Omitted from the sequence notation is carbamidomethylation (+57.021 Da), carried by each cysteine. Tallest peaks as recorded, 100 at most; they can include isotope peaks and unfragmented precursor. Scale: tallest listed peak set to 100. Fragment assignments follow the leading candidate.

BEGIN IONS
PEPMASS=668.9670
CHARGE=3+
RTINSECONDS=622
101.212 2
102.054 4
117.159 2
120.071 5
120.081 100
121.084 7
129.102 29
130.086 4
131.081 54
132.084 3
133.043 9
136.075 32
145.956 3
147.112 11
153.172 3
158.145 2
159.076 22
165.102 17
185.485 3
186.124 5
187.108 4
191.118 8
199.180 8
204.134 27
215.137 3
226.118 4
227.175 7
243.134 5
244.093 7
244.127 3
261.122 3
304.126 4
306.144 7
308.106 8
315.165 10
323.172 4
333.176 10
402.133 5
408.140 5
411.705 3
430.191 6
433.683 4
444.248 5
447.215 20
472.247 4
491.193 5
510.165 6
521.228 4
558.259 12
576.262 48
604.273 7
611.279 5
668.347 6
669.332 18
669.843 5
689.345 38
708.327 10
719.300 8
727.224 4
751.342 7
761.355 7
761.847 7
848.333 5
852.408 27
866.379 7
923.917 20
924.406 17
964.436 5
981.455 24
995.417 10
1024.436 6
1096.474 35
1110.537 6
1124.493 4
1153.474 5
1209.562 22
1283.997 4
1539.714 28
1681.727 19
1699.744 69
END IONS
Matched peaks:
147.112  y(1) +K
204.134  y(2) +G
333.176  y(3) +E
447.215  y(4) +N
576.262  y(5) +E
689.345  y(6) +L
852.408  y(7) +Y
981.455  y(8) +E
1096.474  y(9) +D
1209.562  y(10) +L
1539.714  y(13) +SDK
1699.744  y(14) +C
923.917  y(15)++ +F
159.076  b(2) +SA
306.144  b(3) +F
1024.436  b(9)
1153.474  b(10) +E
129.102  y(1)-H2O
130.086  y(1)-NH3
186.124  y(2)-H2O
187.108  y(2)-NH3
315.165  y(3)-H2O
430.191  y(4)-NH3
761.355  y(13)-H2O++
761.847  y(13)-NH3++
1681.727  y(14)-H2O
131.081  a(2)
215.137  int(LE-CO)
243.134  int(LE)
244.093  int(EN)
244.127  int(DK)
308.106  int(FC)
408.140  int(DEY)
444.248  int(SDKL)
491.193  int(CSDK)
510.165  int(FCSD)
102.054  imm(E)
120.081  imm(F)
133.043  imm(C(cam))
136.075  imm(Y)
121.084  imm(F) isotope
132.084  a(2) isotope
Sequence: SAFCSDKLDEYLENEGK, probability 0.99
Formula: C85H129N21O33S
Monoisotopic mass: 2003.8782 Da
Precursor mass error: +0.5 ppm
Explained intensity: 77%
Bonds covered: 13 of 16
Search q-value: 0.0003
Neutral mass: 2003.879 Da

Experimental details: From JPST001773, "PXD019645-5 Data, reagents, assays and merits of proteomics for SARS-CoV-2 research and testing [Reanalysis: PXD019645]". For digestion, trypsin was used. Mass spectrometer: Orbitrap Fusion Lumos.